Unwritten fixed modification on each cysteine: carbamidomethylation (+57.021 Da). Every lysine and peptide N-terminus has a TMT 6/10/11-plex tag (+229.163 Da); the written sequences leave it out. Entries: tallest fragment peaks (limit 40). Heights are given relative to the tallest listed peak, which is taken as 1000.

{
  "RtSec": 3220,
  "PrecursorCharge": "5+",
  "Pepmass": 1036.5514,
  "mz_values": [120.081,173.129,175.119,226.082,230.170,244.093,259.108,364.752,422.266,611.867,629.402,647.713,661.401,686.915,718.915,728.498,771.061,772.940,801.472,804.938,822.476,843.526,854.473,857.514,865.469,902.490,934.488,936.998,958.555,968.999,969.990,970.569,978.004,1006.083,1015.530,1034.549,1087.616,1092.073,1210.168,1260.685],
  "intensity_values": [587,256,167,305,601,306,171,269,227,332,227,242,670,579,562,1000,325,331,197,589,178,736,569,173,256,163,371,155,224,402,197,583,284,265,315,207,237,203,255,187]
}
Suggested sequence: M[Oxidation]FIIDKVDGDVCSLNEFSITGSTYAPEGEVLKN[Deamidated]DKPVR selected as M+1
Est. probability: 85%
Theoretical neutral mass: 5176.7124 Da | Explained intensity: 76% | Bonds covered: 19 of 37 | Source protein: Sarcoplasmic/endoplasmic reticulum calcium ATPase 1 (Atp2a1, Q8R429) | Location: 366-403 | Species: Mus musculus | Precursor neutral mass: 5177.721 Da (M+1 peak) | Residues whose order the peaks leave open: M1-D5, G9-D10, N15-I19, G21-T23, P26-E27, G28-K32, K35-V37
Ion assignments: 175.119 [y1 +R], 728.498 [y4 +KPV], 364.752 [y4(2+)], 843.526 [y5 +D], 422.266 [y5(2+)], 958.555 [y6 +N[Deamidated]], 857.514 [y11(2+)], 970.569 [y13(2+) +PE], 1006.083 [y14(2+) +A], 1087.616 [y15(2+) +Y], 1210.168 [y18(2+) +GST], 1260.685 [y19(2+) +T], 865.469 [b5], 611.867 [b6(2+) +K], 661.401 [b7(2+) +V], 718.915 [b8(2+) +D], 804.938 [b10(2+) +GD], 854.473 [b11(2+) +V], 934.488 [b12(2+) +C], 978.004 [b13(2+) +S], 1034.549 [b14(2+) +L], 801.472 [b5-CH4SO], 968.999 [b13-H2O(2+)], 226.082 [int. NE-H2O], 244.093 [int. NE], 120.081 [imm F], 230.170 [tag ion]

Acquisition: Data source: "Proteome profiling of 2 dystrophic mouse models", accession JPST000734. The analysed material came from Mus musculus. The sample: strain: C57BL/6 background; material: tibialis anterior muscle; health: mixed: healthy and Duchenne muscular dystrophy models; time: 80 weeks of age; multiplexed genotypes: wild type, mdx, mdx52 (3 mice each); fraction: IEF fraction 26. The enzyme used for digestion was trypsin. The measurements used Q Exactive as the mass spectrometer and HCD for fragmentation.